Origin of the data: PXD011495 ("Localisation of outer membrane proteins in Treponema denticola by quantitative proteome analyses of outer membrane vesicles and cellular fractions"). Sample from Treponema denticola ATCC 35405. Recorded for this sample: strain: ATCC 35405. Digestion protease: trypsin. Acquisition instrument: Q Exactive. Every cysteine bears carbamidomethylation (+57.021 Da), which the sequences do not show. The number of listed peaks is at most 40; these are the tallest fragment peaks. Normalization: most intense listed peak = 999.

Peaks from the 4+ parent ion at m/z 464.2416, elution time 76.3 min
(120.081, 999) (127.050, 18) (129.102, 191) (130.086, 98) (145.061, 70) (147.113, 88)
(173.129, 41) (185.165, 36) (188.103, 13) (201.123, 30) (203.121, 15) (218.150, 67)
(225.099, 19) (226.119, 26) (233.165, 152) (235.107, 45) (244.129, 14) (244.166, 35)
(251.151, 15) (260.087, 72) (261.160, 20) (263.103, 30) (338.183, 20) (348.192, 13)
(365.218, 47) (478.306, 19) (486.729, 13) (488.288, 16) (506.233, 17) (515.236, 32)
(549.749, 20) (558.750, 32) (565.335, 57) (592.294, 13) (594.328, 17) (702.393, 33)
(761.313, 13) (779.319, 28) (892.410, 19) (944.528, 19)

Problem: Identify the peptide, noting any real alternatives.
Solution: FLSGDFDKEIHSLFAK
Confidence in the match: 99%

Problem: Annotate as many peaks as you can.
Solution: 120.081 (imm(F)), 127.050 (internal SG-H2O), 129.102 (y1-H2O), 130.086 (y1-NH3), 145.061 (internal SG), 147.113 (y1), 201.123 (y2-NH3), 218.150 (y2), 225.099 (internal HS), 233.165 (a2), 235.107 (internal DF-CO), 244.129 (internal DK), 251.151 (internal IH), 260.087 (internal SGD), 261.160 (b2), 263.103 (internal DF), 338.183 (internal IHS), 348.192 (b3), 365.218 (y3), 478.306 (y4), 565.335 (y5), 594.328 (y10++), 702.393 (y6), 892.410 (b8-H2O), 944.528 (y8)

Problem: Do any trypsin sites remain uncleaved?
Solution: 1 missed, following K8.

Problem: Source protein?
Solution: Adenylate/guanylate cyclase catalytic domain protein (TDE_0932, Q73P67), residues 453 to 468.

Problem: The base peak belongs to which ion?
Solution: m/z 120.081: imm(F), the immonium ion of phenylalanine.